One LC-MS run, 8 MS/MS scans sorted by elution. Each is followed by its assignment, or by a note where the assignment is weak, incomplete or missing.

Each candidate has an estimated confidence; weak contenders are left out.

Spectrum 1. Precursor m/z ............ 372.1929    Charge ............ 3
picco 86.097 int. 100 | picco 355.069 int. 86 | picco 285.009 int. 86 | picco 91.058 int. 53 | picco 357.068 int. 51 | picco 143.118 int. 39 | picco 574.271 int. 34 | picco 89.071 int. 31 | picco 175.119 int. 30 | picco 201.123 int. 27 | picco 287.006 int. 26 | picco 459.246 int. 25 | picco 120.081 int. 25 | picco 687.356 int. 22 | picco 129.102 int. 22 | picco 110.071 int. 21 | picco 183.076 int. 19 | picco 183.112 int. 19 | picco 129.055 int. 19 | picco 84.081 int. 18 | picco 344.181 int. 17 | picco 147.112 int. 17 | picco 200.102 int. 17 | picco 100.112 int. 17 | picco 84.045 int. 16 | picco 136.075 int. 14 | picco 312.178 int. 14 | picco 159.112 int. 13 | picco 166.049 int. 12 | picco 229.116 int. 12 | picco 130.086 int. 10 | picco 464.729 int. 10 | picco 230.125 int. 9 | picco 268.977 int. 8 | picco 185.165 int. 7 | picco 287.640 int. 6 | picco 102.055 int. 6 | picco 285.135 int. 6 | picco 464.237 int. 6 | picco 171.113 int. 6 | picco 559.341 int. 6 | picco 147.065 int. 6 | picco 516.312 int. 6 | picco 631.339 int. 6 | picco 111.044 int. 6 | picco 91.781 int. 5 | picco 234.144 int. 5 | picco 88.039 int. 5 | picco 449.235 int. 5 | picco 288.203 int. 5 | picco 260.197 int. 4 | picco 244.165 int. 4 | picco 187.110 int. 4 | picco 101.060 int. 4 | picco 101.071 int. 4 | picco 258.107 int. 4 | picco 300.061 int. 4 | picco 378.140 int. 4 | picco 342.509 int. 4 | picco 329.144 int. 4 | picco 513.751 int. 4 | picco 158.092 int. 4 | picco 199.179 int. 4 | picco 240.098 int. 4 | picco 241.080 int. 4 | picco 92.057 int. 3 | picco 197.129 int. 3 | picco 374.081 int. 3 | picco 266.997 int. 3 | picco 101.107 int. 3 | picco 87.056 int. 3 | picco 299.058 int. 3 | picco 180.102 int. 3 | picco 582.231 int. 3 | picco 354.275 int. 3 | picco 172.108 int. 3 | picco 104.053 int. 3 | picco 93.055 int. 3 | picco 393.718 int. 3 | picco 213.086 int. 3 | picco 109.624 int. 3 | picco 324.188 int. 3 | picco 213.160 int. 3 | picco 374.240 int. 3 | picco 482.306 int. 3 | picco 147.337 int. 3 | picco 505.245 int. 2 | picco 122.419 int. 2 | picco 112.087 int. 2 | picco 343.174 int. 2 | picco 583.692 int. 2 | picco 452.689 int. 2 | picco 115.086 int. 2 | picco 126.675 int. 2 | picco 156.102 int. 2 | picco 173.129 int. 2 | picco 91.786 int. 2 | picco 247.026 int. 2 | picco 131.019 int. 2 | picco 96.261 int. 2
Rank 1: AQEVLDFHR
Est. probability: 0.99
Other possibilities: none
Bond coverage: 7 of 8
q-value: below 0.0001
Precursor neutral mass: 1113.557 Da
Peak labels: 175.119 y(1) | 312.178 y(2) | 459.246 y(3) | 230.125 y(3)(2+) | 574.271 y(4) | 287.640 y(4)(2+) | 687.356 y(5) | 344.181 y(5)(2+) | 393.718 y(6)(2+) | 200.102 b(2) | 329.144 b(3) | 158.092 y(1)-17 | 449.235 y(7)-18(2+) | 513.751 y(8)-17(2+) | 183.076 b(2)-17 | 172.108 a(2) | 84.045 imm(E-18) | 86.097 imm(L/I) | 88.039 imm(D) | 101.071 imm(Q) | 102.055 imm(E) | 110.071 imm(H) | 112.087 imm(R-17) | 120.081 imm(F)

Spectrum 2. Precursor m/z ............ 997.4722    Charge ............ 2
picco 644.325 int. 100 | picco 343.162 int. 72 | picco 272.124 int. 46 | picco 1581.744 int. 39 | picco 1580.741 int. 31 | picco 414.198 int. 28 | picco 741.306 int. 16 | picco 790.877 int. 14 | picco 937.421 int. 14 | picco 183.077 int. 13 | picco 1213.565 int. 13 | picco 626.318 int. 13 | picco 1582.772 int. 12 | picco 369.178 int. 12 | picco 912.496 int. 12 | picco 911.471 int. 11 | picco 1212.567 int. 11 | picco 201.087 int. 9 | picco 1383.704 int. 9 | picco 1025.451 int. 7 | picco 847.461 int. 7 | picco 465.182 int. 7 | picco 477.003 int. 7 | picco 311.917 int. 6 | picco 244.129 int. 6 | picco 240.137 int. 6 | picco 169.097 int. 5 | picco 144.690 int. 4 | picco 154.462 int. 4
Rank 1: (+42.01)-SAAAAPAAEGEDAPVPPSSEK
Est. probability: 0.90
Other possibilities: none
Bond coverage: 7 of 20
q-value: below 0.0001
Precursor neutral mass: 1992.930 Da
Peak labels: 644.325 y(6) | 911.471 y(9) | 1212.567 y(12) | 1580.741 y(16) | 790.877 y(16)(2+) | 201.087 b(2) | 272.124 b(3) | 343.162 b(4) | 414.198 b(5) | 626.318 y(6)-18 | 183.077 b(2)-18 | 244.129 a(3) | 169.097 int. AP | 369.178 int. PAAE | 1213.565 y(12) M+1 | 1581.744 y(16) M+1

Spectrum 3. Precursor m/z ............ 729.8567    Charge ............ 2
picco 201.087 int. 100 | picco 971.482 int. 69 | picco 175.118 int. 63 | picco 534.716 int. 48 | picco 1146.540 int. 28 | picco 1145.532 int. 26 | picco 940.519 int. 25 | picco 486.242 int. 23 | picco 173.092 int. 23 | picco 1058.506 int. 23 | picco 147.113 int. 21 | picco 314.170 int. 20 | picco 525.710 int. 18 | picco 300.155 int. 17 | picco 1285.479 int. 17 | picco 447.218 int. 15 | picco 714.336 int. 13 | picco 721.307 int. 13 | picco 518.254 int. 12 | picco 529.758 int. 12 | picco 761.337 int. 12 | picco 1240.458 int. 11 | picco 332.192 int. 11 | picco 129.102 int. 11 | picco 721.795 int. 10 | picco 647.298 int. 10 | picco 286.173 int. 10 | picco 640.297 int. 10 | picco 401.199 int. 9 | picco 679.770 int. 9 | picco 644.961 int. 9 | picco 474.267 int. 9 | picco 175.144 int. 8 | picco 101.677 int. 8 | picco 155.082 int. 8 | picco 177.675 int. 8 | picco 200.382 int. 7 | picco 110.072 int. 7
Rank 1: AELSSPLNEADGQK
Est. probability: 0.99
Other possibilities: none
Bond coverage: 10 of 13
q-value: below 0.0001
Precursor neutral mass: 1457.699 Da
Peak labels: 147.113 y(1) | 332.192 y(3) | 447.218 y(4) | 518.254 y(5) | 647.298 y(6) | 761.337 y(7) | 971.482 y(9) | 486.242 y(9)(2+) | 1058.506 y(10) | 529.758 y(10)(2+) | 1145.532 y(11) | 201.087 b(2) | 314.170 b(3) | 401.199 b(4) | 129.102 y(1)-18 | 173.092 a(2) | 286.173 a(3) | 1146.540 y(11) M+1

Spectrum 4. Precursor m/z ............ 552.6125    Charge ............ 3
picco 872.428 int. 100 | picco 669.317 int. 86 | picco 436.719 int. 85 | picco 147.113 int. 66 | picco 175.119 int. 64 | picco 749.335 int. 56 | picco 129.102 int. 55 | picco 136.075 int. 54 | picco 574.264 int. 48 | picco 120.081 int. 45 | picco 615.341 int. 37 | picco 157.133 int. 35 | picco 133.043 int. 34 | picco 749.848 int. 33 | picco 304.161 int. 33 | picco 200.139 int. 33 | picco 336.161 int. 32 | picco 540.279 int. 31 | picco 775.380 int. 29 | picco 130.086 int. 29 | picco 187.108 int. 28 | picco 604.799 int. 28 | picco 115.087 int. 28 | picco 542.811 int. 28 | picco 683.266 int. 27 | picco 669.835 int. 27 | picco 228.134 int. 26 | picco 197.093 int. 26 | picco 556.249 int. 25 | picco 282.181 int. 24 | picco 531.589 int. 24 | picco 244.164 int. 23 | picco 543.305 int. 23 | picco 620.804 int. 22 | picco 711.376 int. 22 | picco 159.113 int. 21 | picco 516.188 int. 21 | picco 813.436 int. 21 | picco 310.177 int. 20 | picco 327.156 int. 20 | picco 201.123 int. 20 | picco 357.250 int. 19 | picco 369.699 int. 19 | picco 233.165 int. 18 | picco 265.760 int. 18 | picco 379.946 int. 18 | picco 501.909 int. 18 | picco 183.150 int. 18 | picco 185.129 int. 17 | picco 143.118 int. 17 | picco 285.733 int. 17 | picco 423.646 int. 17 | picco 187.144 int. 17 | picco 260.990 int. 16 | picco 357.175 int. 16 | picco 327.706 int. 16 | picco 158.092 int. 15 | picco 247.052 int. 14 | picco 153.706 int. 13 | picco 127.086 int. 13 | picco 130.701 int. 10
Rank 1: TAHYTPLPC(+57.02)GSNPLK
Est. probability: 0.99
Other possibilities: none
Bond coverage: 7 of 14
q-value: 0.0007
Precursor neutral mass: 1654.816 Da
Peak labels: 147.113 y(1) | 357.250 y(3) | 615.341 y(6) | 775.380 y(7) | 872.428 y(8) | 436.719 y(8)(2+) | 574.264 b(5) | 336.161 b(6)(2+) | 129.102 y(1)-18 | 130.086 y(1)-17 | 556.249 b(5)-18 | 327.156 b(6)-18(2+) | 516.188 int. PC(+57.02)GSN | 133.043 imm(C(cam)) | 136.075 imm(Y)

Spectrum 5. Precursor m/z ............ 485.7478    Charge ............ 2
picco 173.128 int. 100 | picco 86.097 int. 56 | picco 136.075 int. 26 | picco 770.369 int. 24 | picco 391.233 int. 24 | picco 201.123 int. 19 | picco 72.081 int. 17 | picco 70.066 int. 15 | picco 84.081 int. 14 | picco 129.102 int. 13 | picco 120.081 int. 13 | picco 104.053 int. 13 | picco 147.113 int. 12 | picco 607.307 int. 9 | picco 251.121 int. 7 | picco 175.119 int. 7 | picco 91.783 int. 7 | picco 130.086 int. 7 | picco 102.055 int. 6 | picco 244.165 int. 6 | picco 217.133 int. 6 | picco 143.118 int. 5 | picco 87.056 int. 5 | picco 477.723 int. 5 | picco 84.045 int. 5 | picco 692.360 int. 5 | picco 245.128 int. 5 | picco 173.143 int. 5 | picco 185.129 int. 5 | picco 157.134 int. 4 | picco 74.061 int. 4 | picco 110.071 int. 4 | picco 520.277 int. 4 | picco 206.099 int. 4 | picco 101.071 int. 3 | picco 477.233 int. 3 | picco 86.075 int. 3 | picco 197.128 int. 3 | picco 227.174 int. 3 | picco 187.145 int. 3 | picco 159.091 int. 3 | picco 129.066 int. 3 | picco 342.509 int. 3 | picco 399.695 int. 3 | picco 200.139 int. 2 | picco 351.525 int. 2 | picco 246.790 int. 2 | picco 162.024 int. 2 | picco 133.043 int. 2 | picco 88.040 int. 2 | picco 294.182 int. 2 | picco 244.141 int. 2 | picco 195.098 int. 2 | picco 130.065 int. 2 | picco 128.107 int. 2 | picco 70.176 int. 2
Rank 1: SLYSEPFK
Est. probability: 0.99
Other possibilities: none
Bond coverage: 6 of 7
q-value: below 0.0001
Precursor neutral mass: 969.481 Da
Peak labels: 147.113 y(1) | 294.182 y(2) | 391.233 y(3) | 520.277 y(4) | 607.307 y(5) | 770.369 y(6) | 201.123 b(2) | 129.102 y(1)-18 | 130.086 y(1)-17 | 173.128 a(2) | 477.233 precursor-17(2+) | 217.133 int. PF-28 | 245.128 int. PF | 70.066 imm(P) | 84.045 imm(E-18) | 84.081 imm(K-17) | 86.097 imm(L/I) | 102.055 imm(E) | 120.081 imm(F) | 136.075 imm(Y)

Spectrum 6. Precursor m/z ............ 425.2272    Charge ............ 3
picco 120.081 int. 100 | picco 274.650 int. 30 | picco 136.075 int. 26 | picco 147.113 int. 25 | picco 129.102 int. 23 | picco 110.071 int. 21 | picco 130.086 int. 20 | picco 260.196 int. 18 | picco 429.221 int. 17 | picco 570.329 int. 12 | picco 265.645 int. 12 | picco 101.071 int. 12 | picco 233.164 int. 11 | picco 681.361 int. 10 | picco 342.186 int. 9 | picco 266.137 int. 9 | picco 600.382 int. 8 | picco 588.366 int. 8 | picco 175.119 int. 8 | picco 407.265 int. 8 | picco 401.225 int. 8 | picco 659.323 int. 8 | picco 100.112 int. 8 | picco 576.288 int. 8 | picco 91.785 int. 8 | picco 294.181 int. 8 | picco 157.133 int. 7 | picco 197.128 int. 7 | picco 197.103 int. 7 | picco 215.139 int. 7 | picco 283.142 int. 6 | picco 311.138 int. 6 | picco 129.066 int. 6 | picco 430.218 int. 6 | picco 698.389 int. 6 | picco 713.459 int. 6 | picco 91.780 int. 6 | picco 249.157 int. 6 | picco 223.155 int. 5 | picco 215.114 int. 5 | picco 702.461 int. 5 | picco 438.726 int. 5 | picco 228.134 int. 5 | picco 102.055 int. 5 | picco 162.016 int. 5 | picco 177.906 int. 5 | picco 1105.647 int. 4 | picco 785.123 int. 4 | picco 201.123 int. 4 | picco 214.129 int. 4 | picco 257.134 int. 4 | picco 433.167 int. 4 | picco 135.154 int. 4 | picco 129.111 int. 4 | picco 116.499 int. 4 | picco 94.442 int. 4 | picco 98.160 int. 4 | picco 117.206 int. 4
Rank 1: GRQSFQYFLK
Est. probability: 0.99
Other possibilities: none
Bond coverage: 8 of 9
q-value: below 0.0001
Precursor neutral mass: 1272.660 Da
Peak labels: 147.113 y(1) | 260.196 y(2) | 407.265 y(3) | 570.329 y(4) | 698.389 y(5) | 214.129 b(2) | 342.186 b(3) | 429.221 b(4) | 215.114 b(4)(2+) | 576.288 b(5) | 129.102 y(1)-18 | 130.086 y(1)-17 | 681.361 y(5)-17 | 197.103 b(2)-17 | 401.225 a(4) | 283.142 int. YF-28 | 311.138 int. YF | 101.071 imm(Q) | 120.081 imm(F) | 136.075 imm(Y)

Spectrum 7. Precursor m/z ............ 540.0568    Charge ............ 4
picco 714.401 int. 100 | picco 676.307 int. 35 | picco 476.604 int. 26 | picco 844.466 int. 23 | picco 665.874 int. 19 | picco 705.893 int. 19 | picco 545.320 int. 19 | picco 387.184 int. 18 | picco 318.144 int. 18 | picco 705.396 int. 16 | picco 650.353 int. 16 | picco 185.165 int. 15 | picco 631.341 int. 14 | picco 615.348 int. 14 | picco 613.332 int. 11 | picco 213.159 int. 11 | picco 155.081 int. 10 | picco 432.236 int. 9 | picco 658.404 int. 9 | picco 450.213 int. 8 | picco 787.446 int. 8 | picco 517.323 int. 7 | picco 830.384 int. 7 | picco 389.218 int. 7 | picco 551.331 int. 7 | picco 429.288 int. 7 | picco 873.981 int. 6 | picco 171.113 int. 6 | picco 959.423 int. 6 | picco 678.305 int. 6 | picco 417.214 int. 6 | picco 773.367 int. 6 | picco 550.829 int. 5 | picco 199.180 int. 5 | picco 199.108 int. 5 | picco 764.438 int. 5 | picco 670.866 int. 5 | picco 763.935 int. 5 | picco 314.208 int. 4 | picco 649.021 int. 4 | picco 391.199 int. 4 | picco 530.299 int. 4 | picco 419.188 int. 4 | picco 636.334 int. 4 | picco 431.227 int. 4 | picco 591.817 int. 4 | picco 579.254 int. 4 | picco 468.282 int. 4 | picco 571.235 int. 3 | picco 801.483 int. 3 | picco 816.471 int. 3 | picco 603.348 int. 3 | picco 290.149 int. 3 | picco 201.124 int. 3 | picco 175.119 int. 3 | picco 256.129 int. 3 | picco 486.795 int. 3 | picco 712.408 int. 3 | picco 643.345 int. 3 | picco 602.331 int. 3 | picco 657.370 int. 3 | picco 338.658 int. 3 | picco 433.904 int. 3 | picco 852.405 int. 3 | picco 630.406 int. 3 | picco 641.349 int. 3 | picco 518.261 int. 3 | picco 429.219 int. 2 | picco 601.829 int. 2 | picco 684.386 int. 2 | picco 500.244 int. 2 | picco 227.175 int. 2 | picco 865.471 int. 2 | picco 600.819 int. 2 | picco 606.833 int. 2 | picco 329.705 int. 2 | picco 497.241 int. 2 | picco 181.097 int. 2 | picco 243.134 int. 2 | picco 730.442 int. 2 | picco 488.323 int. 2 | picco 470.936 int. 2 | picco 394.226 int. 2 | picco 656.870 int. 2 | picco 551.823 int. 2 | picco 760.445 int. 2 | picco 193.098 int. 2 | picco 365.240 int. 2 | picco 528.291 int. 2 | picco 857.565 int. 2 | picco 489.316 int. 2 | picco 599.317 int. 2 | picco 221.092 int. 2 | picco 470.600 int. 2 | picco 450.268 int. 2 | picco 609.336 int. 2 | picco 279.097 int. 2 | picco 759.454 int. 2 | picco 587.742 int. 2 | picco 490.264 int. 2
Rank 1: LVTPGYVPTEQDVLRSRVK
Est. probability: 0.99
Other possibilities: none
Bond coverage: 12 of 18
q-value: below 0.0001
Precursor neutral mass: 2156.198 Da
Peak labels: 489.316 y(4) | 857.565 y(7) | 429.288 y(7)(2+) | 486.795 y(8)(2+) | 550.829 y(9)(2+) | 615.348 y(10)(2+) | 665.874 y(11)(2+) | 714.401 y(12)(2+) | 476.604 y(12)(3+) | 763.935 y(13)(2+) | 873.981 y(15)(2+) | 649.021 y(17)(3+) | 213.159 b(2) | 314.208 b(3) | 468.282 b(5) | 631.341 b(6) | 606.833 y(10)-17(2+) | 656.870 y(11)-18(2+) | 705.396 y(12)-18(2+) | 705.893 y(12)-17(2+) | 865.471 y(15)-17(2+) | 450.268 b(5)-18 | 613.332 b(6)-18 | 712.408 b(7)-18 | 185.165 a(2) | 603.348 a(6) | 155.081 int. PG | 171.113 int. TP-28 | 181.097 int. TP-18 | 193.098 int. GY-28 | 199.108 int. TP | 201.124 int. VT | 221.092 int. GY | 256.129 int. TPG | 318.144 int. PGY | 417.214 int. PGYV | 571.235 int. PTEQD | 551.331 y(9)(2+) M+1 | 657.370 y(11)-18(2+) M+1 | 764.438 y(13)(2+) M+1

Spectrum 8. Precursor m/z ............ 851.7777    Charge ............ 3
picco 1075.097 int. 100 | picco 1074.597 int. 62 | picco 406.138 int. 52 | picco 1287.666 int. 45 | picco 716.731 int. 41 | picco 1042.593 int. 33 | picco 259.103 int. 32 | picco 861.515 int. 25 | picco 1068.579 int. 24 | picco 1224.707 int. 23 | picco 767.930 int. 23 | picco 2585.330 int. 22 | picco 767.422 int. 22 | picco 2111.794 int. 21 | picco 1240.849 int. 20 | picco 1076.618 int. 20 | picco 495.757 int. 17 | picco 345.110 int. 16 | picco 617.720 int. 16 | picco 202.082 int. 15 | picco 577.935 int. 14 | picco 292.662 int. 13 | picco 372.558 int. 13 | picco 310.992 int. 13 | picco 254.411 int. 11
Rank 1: NSGM(+15.99)PPGAAAIAVLPVTLDTPM(+15.99)NRK
Est. probability: 0.60
Other possibilities: none
Precursor neutral mass: 2552.311 Da
Peak labels: 495.757 y(8)(2+) | 1287.666 y(11) | 1074.597 y(21)(2+) | 202.082 b(2) | 259.103 b(3) | 406.138 b(4) | 1042.593 y(21)-64(2+) | 1075.097 y(21)(2+) M+1

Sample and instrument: Sample origin: Mus musculus. Retinal proteomes of inherited retinal degeneration mouse models were compared with age- and sex-matched wild-type mice to find shared disease pathways and possible drug targets in retinitis pigmentosa. This set holds the rd10 cohort reared in darkness to postnatal day 28, then moved to cyclic light and sampled at postnatal day 38, with 6 rd10 and 6 wild-type retinas analysed by data-dependent acquisition. The sample: material: retina; genotype: wild type; health: healthy; time: postnatal day 38; setting: dark rearing to postnatal day 28, then cyclic light rearing for 9 days; sex: female. Digestion was done with trypsin. Instrument used: Q Exactive. Fragmentation used: HCD.